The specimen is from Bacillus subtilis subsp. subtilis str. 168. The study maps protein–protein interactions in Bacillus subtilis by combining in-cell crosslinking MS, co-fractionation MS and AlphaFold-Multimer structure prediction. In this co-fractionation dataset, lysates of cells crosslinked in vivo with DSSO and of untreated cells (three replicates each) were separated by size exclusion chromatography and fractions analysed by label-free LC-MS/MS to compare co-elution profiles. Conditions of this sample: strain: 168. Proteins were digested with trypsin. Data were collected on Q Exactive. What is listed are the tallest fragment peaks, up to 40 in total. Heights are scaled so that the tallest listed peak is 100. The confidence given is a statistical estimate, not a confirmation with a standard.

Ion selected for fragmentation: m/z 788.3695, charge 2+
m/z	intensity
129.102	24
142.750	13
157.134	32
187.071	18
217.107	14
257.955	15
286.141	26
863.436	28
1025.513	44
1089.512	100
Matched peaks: 863.436 y_7 | 1089.512 y_9 +PE | 187.071 b_2 +AD | 286.141 b_3 +V | 129.102 y_1-H2O
First choice: ADVSNPEDVQNM(ox)IK
Certainty: probable
Next best: none in contention
Formula: C64H106N18O26S
Calculated mass: 1574.7246 Da
Precursor mass error: -0.1 ppm
Cleavages seen: 4 of 13
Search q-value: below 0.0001
From protein: 3-oxoacyl-[acyl-carrier-protein] reductase FabG (fabG, P51831)
Organism: Bacillus subtilis
Neutral mass: 1574.724 Da
Order taken from the database: A1-D2, S4-N5, P6-E7, D8-K14